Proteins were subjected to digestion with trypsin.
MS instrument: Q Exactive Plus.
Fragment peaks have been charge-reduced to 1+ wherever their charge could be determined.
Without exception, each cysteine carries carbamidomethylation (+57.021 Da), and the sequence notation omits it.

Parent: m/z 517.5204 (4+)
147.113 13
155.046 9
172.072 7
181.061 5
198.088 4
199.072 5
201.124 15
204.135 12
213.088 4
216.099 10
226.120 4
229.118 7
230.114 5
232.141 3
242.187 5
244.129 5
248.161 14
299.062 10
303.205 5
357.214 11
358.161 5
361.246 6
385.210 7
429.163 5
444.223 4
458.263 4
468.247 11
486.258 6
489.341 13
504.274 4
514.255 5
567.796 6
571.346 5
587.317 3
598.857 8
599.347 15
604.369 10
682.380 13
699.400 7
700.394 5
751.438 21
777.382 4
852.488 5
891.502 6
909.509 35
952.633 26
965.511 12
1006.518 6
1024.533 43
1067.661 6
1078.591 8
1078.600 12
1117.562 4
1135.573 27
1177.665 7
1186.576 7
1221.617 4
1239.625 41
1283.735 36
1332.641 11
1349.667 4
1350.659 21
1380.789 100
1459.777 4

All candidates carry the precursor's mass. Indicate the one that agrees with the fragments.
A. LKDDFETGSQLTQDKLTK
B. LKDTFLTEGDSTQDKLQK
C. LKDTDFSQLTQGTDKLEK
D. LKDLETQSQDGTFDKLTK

Option D, LKDLETQSQDGTFDKLTK. Ion types: b and y; matched: 7 for A, 5 for B, 4 for C and 14 for D.

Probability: 95%
Fragment matches:
147.11 → y1
248.16 → y2
361.25 → y3
489.34 → y4
604.37 → y5
751.44 → y6
852.49 → y7
909.51 → y8
1024.53 → y9
1239.63 → y11
242.19 → b2
357.21 → b3
599.35 → b5
700.39 → b6
891.50 → y8-H2O
1006.52 → y9-H2O
1135.57 → y10-NH3
567.80 → y10-H2O 2+
1221.62 → y11-H2O
1349.67 → y12-H2O
1350.66 → y12-NH3
682.38 → b6-H2O
571.35 → a5
198.09 → internal QS-H2O
201.12 → internal DL-CO
216.10 → internal QS
229.12 → internal DL
230.11 → internal TQ
244.13 → internal KD
358.16 → internal DLE
458.26 → internal DKLT
486.26 → internal KDLE